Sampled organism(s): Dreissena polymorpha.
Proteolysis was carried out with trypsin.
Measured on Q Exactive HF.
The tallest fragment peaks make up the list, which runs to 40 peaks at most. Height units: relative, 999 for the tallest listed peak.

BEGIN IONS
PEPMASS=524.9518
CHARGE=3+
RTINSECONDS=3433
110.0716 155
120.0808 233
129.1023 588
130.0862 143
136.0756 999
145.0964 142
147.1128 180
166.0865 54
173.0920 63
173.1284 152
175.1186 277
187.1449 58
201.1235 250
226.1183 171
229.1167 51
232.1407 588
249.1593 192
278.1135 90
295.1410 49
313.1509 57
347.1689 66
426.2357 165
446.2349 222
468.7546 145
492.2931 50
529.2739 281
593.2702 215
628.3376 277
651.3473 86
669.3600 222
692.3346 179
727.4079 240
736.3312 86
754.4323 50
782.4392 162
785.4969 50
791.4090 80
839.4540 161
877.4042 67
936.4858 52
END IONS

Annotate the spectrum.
[(175.12, "y(1)"), (232.14, "y(2)"), (347.17, "y(3)"), (446.23, "y(4)"), (593.27, "y(5)"), (692.33, "y(6)"), (791.41, "y(7)"), (229.12, "b(2)"), (669.36, "b(6)"), (782.44, "b(7)"), (529.27, "y(5)-CH4SO"), (628.34, "y(6)-CH4SO"), (727.41, "y(7)-CH4SO"), (651.35, "b(6)-H2O"), (201.12, "a(2)"), (295.14, "int PQS-H2O"), (313.15, "int PQS"), (426.24, "int PQSI")]

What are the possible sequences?
DLKPQSIVVM(+15.99)VDGR
Certainty: 99%

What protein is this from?
VWFD domain-containing protein (DPMN_105036, A0A9D4H8U5), residues 1406 to 1419.

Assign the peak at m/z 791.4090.
The peak at m/z 791.4090 is assigned to y(7), which represents the last 7 residues (VVMVDGR), charge 1+.